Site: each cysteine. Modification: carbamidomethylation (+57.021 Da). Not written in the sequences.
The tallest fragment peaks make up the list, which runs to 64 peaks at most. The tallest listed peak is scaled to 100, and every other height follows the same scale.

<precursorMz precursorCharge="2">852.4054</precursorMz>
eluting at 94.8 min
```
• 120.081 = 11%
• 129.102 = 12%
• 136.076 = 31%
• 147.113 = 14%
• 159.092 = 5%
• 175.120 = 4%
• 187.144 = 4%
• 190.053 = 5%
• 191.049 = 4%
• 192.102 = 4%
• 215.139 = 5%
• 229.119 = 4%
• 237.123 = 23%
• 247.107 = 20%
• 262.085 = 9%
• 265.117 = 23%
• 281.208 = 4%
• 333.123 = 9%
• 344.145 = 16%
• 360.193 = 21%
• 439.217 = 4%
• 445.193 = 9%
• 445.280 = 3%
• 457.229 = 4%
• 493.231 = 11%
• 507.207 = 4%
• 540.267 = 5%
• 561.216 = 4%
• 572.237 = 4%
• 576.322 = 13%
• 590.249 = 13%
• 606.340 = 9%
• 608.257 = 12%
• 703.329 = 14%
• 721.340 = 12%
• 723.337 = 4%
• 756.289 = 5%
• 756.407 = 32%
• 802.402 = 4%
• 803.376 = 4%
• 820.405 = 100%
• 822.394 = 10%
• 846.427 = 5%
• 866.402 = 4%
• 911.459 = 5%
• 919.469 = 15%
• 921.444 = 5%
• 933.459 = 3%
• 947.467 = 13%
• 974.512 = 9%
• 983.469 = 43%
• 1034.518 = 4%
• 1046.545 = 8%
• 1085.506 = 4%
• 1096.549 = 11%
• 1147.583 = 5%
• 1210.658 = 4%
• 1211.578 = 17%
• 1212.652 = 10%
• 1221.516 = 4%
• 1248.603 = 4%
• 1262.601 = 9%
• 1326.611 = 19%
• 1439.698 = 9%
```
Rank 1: YTLDDLYPM[Oxidation]MNALK 75%; YTLDDLYPMM[Oxidation]NALK 25%
Protein: Lysine-specific demethylase 5B (KDM5B, Q9UGL1)
Residues: 736-749
Protein's organism: Homo sapiens
Measured neutral mass: 1702.796 Da
Labelled peaks, taking the likeliest candidate:
147.113	y1
445.280	y4
576.322	y5
820.405	y7
983.469	y8
1096.549	y9
1211.578	y10
1326.611	y11
1439.698	y12
265.117	b2
493.231	b4
608.257	b5
721.340	b6
129.102	y1-H2O
756.407	y7-CH4SO
803.376	y7-NH3
919.469	y8-CH4SO
540.267	y9-NH3++
1147.583	y10-CH4SO
1262.601	y11-CH4SO
247.107	b2-H2O
360.193	b3-H2O
590.249	b5-H2O
703.329	b6-H2O
866.402	b7-H2O
237.123	a2
187.144	int TL-CO
215.139	int TL
229.119	int LD
344.145	int LDD
445.193	int TLDD
457.229	int LDDL
507.207	int DDLY
561.216	int PM[Oxidation]MNA
136.076	Imm-Y

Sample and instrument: The specimen is from Homo sapiens. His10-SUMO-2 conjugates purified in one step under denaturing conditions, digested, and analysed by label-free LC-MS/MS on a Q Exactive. The sample: strain: U2OS; treatment: hydroxyurea; time: 2 h; extract: His10-SUMO-2 conjugate purification (denaturing). The digesting enzyme was trypsin. Fragmentation was carried out by HCD.